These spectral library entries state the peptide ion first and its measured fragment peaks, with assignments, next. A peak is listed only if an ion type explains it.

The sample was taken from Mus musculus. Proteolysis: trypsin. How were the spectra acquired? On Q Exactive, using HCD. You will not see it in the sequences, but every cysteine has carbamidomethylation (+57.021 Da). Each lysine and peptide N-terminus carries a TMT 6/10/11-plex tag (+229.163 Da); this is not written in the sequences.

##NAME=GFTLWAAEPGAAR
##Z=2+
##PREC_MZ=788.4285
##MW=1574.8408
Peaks
112.087 / 80 <immonium R-NH3>
120.081 / 78 <immonium F>
155.082 / 106 <PG internal>
158.092 / 87 <y1-NH3>
159.092 / 125 <immonium W>
175.119 / 390 <y1>
226.119 / 173 <PGA internal>
230.170 / 1000 <cleaved tag>
259.197 / 56 <a1>
287.192 / 195 <b1>
297.156 / 108 <PGAA internal>
406.265 / 210 <a2>
434.260 / 205 <b2>
454.241 / 226 <y5-NH3>
471.268 / 969 <y5>
507.313 / 101 <a3>
535.308 / 340 <b3>
620.398 / 104 <a4>
648.392 / 423 <b4>
671.348 / 94 <y7>
742.385 / 164 <y8>
806.477 / 115 <a5>
834.471 / 202 <b5>
905.509 / 283 <b6>
928.464 / 174 <y9>
976.546 / 174 <b7>
1041.548 / 97 <y10>
1105.588 / 194 <b8>
1142.597 / 108 <y11>
Estimated confidence: 0.99